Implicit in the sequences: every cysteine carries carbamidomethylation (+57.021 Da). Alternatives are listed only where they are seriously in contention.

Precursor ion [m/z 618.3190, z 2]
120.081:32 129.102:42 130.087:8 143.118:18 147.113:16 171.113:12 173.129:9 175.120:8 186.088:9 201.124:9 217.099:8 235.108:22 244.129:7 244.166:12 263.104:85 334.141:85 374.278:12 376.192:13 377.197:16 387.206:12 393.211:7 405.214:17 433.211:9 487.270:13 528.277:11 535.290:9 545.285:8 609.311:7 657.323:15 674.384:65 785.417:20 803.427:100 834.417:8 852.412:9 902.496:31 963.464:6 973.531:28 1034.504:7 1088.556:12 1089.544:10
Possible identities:
* FDAVEGGADKVK | 0.99
Mods: none | Elemental formula: C54H86N14O19 | Neutral mass: 1234.623 Da | Order not fixed by the main ion series: G6-D9, K10-V11
Annotation:
* 803.427 = y(8)
* 263.104 = b(2)
* 334.141 = b(3)
* 674.384 = y(7)
* 129.102 = y(1)-H2O
* 120.081 = immonium F
* 902.496 = y(9)
* 973.531 = y(10)
* 235.108 = a(2)
* 785.417 = y(8)-H2O
* 143.118 = internal AV-CO
* 405.214 = a(4)
* 147.113 = y(1)
* 487.270 = y(10)(2+)
* 374.278 = y(3)
* 171.113 = internal AV
* 1088.556 = y(11)
* 186.088 = internal GGA
* 433.211 = b(4)
* 130.087 = y(1)-NH3
* 393.211 = y(8)-H2O(2+)
* 609.311 = p-H2O(2+)
* 244.129 = internal DK

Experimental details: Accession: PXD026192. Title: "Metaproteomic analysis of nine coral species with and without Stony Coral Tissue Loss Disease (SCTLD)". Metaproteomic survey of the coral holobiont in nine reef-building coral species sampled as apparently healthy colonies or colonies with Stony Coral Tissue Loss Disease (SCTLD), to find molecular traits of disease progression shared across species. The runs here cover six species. The peptides come from proteins digested with trypsin. Measured on Orbitrap Fusion Lumos.